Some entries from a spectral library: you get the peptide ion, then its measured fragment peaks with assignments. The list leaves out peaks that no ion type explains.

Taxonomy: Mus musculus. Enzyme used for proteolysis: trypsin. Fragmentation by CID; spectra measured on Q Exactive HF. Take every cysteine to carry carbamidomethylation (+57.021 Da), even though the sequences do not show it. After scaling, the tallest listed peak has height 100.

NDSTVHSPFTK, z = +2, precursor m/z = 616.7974
248.159 6 y(2)
299.103 3 b(3)-18
395.226 3 y(3)
400.146 18 b(4)-18
418.154 4 b(4)
425.216 3 internal STVH
469.218 3 internal HSPF
474.268 6 y(4)-18
492.280 34 y(4)
499.211 10 b(5)-18
559.776 11 y(10)^2
579.315 27 y(5)
607.792 10 parent-18^2
608.286 11 parent-17^2
608.783 14 parent-17^2 iso1
626.290 5 a(6)
654.281 11 b(6)
698.362 8 y(6)-18
716.376 27 y(6)
741.312 9 b(7)
815.450 13 y(7)
916.486 11 y(8)
1003.520 16 y(9)
1118.543 4 y(10)
1232.593 100 parent
Conf.: 0.99